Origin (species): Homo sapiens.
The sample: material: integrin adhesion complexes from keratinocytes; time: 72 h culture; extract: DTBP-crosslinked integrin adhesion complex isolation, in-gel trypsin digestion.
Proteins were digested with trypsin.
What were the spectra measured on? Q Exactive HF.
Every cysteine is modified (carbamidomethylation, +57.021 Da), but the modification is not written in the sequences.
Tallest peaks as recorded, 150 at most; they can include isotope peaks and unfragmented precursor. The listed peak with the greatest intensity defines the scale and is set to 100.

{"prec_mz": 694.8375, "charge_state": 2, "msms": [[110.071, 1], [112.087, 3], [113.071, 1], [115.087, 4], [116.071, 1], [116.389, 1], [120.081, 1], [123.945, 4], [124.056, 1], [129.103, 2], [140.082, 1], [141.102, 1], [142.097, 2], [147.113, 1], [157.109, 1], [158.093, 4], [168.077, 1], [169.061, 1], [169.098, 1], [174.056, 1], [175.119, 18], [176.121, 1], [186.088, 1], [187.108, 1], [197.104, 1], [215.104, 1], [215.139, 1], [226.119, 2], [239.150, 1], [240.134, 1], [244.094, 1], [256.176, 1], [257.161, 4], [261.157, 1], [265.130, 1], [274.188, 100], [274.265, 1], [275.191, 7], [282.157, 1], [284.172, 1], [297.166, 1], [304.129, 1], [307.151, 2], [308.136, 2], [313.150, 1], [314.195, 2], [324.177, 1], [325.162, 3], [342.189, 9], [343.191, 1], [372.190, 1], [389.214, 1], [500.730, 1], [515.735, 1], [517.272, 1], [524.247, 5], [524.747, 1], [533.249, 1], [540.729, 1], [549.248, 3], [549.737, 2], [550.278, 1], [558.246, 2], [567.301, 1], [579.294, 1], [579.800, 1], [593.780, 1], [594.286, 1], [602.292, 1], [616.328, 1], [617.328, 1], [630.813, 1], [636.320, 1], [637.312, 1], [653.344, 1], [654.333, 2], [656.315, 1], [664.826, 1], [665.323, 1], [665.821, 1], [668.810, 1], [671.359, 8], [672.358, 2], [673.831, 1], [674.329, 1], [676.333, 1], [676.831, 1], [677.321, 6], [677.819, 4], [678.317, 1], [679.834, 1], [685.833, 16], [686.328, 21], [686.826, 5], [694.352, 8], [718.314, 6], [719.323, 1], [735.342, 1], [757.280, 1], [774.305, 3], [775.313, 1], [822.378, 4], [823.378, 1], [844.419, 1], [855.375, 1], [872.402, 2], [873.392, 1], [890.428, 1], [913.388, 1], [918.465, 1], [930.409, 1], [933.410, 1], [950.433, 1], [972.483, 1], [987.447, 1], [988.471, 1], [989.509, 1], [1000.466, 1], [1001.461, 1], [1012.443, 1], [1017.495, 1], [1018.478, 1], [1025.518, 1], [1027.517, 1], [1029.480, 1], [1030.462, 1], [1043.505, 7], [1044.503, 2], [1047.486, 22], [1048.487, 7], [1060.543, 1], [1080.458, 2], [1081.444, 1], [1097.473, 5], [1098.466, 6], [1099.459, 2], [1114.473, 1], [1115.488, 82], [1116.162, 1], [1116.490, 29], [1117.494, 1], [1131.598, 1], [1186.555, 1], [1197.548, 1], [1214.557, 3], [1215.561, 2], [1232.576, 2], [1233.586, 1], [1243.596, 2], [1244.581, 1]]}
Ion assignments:
- 175.12: y1
- 274.19: y2
- 389.21: y3
- 517.27: y4
- 735.34: y5
- 822.38: y6
- 950.43: y7
- 1047.49: y8
- 524.25: y8^2
- 602.29: y9^2
- 630.81: y10^2
- 186.09: b2
- 342.19: b3
- 567.30: b5
- 654.33: b6
- 872.40: b7
- 1000.47: b8
- 500.73: b8^2
- 1115.49: b9
- 558.25: b9^2
- 1214.56: b10
- 157.11: y1-18
- 256.18: y2-18
- 257.16: y2-17
- 372.19: y3-17
- 718.31: y5-17
- 933.41: y7-17
- 1029.48: y8-18
- 1030.46: y8-17
- 515.74: y8-17^2
- 1186.56: y9-17
- 593.78: y9-17^2
- 168.08: b2-18
- 169.06: b2-17
- 324.18: b3-18
- 325.16: b3-17
- 550.28: b5-17
- 636.32: b6-18
- 637.31: b6-17
- 855.38: b7-17
- 1097.47: b9-18
- 1098.47: b9-17
- 549.25: b9-18^2
- 549.74: b9-17^2
- 158.09: a2
- 314.20: a3
- 685.83: precursor-18^2
- 686.33: precursor-17^2
- 187.11: internal DV-28
- 215.10: internal DV
- 226.12: internal PQ
- 244.09: internal QD
- 313.15: internal PQS
- 774.31: internal PQSW(diox)QD
- 112.09: R-17 immonium
- 176.12: y1 iso1
- 275.19: y2 iso1
- 343.19: b3 iso1
- 524.75: y8^2 iso1
- 594.29: y9-17^2 iso1
- 686.83: precursor-17^2 iso1
- 719.32: y5-17 iso1
- 775.31: internal PQSW(diox)QD iso1
- 823.38: y6 iso1
- 1001.46: b8 iso1
- 1048.49: y8 iso1
- 1116.49: b9 iso1
- 1117.49: b9 iso2
- 1215.56: b10 iso1
Top hit: QGRPQSW(diox)QDVR 0.90
Formula: C57H89N21O20
Monoisotopic mass: 1387.6593 Da
Mass error: +0.8 ppm
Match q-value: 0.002
Protein match: Laminin subunit beta-3 (LAMB3, Q13751)
Protein positions: 162-172
Measured neutral mass: 1387.660 Da
Stretches of unproven order: none